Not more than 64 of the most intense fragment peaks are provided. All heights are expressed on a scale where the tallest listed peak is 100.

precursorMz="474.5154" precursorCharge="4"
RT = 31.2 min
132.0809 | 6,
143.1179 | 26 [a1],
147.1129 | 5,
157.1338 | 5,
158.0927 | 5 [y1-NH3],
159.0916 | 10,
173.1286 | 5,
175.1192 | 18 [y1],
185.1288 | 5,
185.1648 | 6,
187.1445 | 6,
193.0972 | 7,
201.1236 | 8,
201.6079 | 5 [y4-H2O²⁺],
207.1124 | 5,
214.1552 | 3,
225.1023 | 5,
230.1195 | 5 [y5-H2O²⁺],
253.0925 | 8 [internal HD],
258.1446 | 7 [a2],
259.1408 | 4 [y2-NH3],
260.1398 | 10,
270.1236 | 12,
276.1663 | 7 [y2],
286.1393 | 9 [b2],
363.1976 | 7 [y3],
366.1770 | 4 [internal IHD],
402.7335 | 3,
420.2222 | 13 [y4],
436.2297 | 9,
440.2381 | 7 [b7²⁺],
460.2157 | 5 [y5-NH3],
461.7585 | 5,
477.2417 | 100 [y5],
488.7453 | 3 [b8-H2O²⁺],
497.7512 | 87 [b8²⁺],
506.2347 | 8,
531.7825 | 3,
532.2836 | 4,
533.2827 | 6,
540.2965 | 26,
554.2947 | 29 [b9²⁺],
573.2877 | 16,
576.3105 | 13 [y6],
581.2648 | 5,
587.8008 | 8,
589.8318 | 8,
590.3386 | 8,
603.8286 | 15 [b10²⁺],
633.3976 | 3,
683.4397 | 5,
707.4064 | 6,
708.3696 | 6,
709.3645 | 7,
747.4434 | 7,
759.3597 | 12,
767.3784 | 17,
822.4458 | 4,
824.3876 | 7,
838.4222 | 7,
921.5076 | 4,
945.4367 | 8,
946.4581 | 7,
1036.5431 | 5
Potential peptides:
  [Carbamidomethyl]-LDKSQIHDIVLVGGSTR [moderate]

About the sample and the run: The sample material stems from Homo sapiens. Sample conditions: strain: HEK293T; material: cells; treatment: paclitaxel (mitotic arrest); time: mitosis; medium: DMEM with 10% fetal bovine serum; extract: anti-FLAG immunoprecipitation, in-gel digest. For digestion, trypsin was used. Instrument: Q Exactive HF; fragmentation: HCD.